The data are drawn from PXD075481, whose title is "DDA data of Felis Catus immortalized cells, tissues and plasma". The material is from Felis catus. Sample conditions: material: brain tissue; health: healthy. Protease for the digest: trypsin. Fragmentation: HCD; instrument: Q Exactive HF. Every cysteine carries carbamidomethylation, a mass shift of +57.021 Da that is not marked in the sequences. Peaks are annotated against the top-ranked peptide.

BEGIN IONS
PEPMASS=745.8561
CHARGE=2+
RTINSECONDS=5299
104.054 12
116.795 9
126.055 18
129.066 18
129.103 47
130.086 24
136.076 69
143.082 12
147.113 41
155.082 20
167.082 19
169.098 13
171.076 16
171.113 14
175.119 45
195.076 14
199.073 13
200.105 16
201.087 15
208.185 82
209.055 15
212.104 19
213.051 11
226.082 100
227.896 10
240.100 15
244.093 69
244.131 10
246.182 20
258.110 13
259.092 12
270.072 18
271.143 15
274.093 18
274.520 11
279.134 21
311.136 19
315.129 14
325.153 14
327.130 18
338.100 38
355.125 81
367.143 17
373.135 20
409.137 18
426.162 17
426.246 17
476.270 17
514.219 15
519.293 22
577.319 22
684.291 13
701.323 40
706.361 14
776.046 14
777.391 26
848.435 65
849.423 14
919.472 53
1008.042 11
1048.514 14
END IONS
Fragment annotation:
ion	m/z
y1 +K	147.113
y2 +V	246.182
y4 +TE	476.270
y5 +T	577.319
y6 +E	706.361
y7 +A	777.391
y8 +A	848.435
y9 +A	919.472
b2 +EN	244.093
b3 +E	373.135
y1-H2O	129.103
y1-NH3	130.086
b2-H2O	226.082
b3-H2O	355.125
b4-H2O	426.162
int NEA	315.129
Ranking: {"ENEAQAAAETTEVK": 0.99}
Monoisotopic mass: 1489.6896 Da; Bonds covered: 10 of 13; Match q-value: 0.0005; Protein: Brain abundant membrane attached signal protein 1 (BASP1, A0ABI7YMM6); Species: Felis catus